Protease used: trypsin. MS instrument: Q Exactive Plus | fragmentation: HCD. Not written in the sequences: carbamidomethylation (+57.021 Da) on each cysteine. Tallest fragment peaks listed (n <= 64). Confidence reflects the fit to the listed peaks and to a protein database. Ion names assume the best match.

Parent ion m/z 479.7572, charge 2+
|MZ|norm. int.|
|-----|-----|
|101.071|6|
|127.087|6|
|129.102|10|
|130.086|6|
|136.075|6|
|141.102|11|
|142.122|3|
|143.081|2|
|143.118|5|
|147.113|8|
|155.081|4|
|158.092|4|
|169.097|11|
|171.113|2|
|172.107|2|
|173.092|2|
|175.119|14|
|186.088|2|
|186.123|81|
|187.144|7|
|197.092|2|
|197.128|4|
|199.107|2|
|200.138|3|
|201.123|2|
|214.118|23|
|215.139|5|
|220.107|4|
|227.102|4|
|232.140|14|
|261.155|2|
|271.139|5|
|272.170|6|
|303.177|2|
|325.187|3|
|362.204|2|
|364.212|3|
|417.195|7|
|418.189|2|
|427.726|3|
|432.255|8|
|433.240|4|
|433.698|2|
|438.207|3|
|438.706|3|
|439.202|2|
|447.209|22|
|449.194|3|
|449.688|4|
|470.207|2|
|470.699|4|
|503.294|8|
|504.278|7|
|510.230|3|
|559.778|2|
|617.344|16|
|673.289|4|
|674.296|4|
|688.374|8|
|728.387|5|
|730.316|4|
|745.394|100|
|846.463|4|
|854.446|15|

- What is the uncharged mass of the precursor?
  Applying (m/z − 1.00728) × 2 yields 957.500 Da.

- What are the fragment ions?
  y1 175.119
y4 432.255
y5 503.294
y7 688.374
y8 745.394
b2 214.118
b3 271.139
y1-NH3 158.092
b2-NH3 197.092
b5-H2O 438.207
b6-NH3 510.230
a2 186.123
internal AN 186.088
internal SL 201.123

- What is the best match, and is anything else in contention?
  NVGANAGSLR - high

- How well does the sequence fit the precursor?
  We calculate m/z 479.7569, so the error is +0.7 ppm.

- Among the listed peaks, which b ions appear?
  b2 and b3.

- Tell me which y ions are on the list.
  y1, y4, y5, y7 and y8.

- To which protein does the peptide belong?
  Peroxidase (AXG93_2334s1100, A0A176W6Y1), residues 97 to 106.